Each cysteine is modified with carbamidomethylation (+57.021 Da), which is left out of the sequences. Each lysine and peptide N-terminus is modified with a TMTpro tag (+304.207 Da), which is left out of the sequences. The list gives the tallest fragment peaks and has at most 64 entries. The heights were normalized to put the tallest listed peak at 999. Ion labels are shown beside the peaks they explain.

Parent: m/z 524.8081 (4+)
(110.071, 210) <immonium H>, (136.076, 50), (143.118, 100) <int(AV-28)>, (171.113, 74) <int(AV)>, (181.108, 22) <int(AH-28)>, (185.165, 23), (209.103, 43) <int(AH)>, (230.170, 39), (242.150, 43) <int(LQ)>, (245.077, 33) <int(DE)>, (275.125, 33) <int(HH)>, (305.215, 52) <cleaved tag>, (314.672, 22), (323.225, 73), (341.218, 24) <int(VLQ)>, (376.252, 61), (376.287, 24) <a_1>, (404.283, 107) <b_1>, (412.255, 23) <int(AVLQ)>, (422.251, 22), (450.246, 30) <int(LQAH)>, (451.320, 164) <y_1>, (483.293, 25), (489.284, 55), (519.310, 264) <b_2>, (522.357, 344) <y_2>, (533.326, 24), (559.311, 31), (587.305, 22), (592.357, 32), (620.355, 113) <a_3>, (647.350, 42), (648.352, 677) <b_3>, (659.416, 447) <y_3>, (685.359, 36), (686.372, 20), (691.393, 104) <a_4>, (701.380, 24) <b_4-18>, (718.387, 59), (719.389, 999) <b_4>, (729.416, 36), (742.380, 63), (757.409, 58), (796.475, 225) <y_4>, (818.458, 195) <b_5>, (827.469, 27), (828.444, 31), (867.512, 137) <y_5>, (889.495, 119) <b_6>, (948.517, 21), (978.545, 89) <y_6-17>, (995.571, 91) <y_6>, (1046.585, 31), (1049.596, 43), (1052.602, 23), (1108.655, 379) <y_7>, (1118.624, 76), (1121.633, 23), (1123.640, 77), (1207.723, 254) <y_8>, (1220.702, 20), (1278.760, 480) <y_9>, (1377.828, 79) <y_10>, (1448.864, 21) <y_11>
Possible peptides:
  VDEAVAVLQAHHAK: near certain
Modifications: only the fixed ones
Calculated mass: 2095.2035 Da
Intensity explained: 84%
Backbone bonds with an ion: 13 of 13
Precursor neutral mass: 2095.203 Da
Order taken from the database: none

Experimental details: The sample was sourced from Rattus norvegicus. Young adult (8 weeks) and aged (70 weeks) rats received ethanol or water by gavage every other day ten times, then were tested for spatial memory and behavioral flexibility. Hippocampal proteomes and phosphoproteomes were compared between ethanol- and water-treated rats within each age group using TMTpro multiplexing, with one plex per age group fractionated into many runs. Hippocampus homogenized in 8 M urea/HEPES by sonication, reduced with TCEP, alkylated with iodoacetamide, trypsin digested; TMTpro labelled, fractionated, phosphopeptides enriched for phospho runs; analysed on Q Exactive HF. Proteins were digested with trypsin. Recorded on Q Exactive HF.